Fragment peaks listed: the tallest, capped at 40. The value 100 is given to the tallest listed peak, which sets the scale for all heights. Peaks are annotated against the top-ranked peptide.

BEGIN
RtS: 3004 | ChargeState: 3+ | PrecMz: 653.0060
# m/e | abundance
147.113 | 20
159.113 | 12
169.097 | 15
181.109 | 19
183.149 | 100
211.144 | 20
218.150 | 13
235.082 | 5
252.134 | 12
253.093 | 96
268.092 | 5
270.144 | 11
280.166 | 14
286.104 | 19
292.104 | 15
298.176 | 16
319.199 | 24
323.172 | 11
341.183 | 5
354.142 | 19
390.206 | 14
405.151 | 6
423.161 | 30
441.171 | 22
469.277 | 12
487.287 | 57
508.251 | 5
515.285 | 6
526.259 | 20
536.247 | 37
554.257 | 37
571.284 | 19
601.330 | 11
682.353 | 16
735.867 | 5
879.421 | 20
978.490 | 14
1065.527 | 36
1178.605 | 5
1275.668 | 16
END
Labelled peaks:
| m/z | ion |
|---|---|
| 147.113 | y1+ |
| 169.097 | int PA |
| 183.149 | int PI-CO |
| 211.144 | int PI |
| 218.150 | y2+ |
| 235.082 | b2-H2O+ |
| 252.134 | int PAT-H2O |
| 253.093 | b2+ |
| 270.144 | int PAT |
| 280.166 | int PIS-H2O |
| 298.176 | int PIS |
| 319.199 | y3+ |
| 341.183 | int PATA |
| 354.142 | b3+ |
| 390.206 | b7++ |
| 423.161 | b4-H2O+ |
| 441.171 | b4+ |
| 469.277 | y5-H2O+ |
| 487.287 | y5+ |
| 526.259 | a5+ |
| 536.247 | b5-H2O+ |
| 554.257 | b5+ |
| 601.330 | y6+ |
| 682.353 | b6+ |
| 735.867 | b13++ |
| 879.421 | y8+ |
| 978.490 | y9+ |
| 1065.527 | y10+ |
| 1178.605 | y11+ |
| 1275.668 | y12+ |
Match: HDTSLKPISVS(+27.99)YNPATAK
Chance of being right: 90%
Mods: formylation on S11 | Formula: C86H137N23O29 | Calculated monoisotopic mass: 1955.9953 Da | Error: +0.5 ppm | Bonds covered: 14 of 17 | Source protein: Carbonic anhydrase 1 (CA1, P00915) | Protein positions: 41-58 | Organism: Homo sapiens | Precursor neutral mass: 1955.996 Da

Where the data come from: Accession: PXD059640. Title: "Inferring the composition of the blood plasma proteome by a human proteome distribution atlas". The sample under study is from Homo sapiens. The study builds a proteome atlas of 18 human organs and 8 abundant blood cell types to infer which organs and cells contribute proteins to blood plasma, and applies organ-enriched protein panels to plasma from patient cohorts such as sepsis, pancreatitis and myocardial injury. These runs are gel-slice fractions of an erythrocyte lysate from a healthy donor. Cleaved with trypsin. Instrument: Q Exactive; fragmentation: HCD.